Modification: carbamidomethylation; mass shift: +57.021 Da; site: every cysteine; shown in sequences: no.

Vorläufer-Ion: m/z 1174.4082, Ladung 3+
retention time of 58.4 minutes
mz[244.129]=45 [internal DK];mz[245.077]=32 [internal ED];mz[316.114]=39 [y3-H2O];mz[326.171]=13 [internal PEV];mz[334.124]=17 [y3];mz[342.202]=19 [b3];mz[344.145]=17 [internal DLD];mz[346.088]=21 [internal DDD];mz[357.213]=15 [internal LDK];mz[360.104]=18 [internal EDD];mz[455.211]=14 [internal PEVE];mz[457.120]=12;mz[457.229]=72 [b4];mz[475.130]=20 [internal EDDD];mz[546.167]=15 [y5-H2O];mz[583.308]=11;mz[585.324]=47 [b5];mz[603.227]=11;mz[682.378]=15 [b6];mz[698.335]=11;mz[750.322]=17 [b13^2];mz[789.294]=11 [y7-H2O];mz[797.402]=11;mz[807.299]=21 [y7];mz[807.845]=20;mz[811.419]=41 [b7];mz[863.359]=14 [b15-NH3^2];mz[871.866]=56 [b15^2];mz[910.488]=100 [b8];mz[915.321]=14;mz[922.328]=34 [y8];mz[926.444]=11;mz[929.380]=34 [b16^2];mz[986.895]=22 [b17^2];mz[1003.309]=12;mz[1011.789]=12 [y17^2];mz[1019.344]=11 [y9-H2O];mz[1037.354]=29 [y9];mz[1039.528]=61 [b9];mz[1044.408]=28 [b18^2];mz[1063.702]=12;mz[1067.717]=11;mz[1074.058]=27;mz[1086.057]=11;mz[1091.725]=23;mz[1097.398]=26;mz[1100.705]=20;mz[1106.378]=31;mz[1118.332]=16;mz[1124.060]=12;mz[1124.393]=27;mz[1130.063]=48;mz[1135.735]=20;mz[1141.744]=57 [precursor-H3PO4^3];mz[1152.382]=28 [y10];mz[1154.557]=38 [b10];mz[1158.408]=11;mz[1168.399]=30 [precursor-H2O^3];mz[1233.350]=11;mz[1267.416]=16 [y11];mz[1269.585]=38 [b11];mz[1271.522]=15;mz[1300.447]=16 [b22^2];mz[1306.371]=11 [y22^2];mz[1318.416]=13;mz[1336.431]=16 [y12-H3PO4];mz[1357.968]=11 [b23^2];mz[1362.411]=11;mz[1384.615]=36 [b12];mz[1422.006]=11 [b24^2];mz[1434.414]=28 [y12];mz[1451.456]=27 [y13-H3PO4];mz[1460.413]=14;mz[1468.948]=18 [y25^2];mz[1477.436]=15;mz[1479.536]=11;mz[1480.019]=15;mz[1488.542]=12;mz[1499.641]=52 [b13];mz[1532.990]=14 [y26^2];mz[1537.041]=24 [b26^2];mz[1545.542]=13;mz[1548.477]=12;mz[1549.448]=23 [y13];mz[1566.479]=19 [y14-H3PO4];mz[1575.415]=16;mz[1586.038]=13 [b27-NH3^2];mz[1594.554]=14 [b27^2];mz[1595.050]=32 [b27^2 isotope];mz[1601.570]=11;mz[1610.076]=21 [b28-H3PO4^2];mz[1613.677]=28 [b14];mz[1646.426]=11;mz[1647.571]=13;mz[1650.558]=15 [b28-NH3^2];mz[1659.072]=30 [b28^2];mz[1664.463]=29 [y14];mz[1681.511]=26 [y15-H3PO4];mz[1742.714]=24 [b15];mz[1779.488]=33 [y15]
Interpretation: IDLDKPEVEDDDDNEDDDS(ph)DDDDKDDDEAD (prob. 99%)
Modified residues: phosphorylation on S19
Theoretical neutral mass: 3520.1966 Da
Precursor mass error: +1.8 ppm
Explained intensity: 74%
Precursor neutral mass: 3520.203 Da
Residues the ladder does not order: I1-L3, A29-D30

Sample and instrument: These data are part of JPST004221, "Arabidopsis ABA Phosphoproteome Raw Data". The sample originates from Arabidopsis thaliana. The sample: strain: Col-0; genotype: wild type; material: root; treatment: abscisic acid (ABA); dose: 50 µM; time: 0 min; extract: phosphopeptide enrichment (HAMMOC). Digestion protease: trypsin. Recorded with HCD fragmentation (instrument: Q Exactive).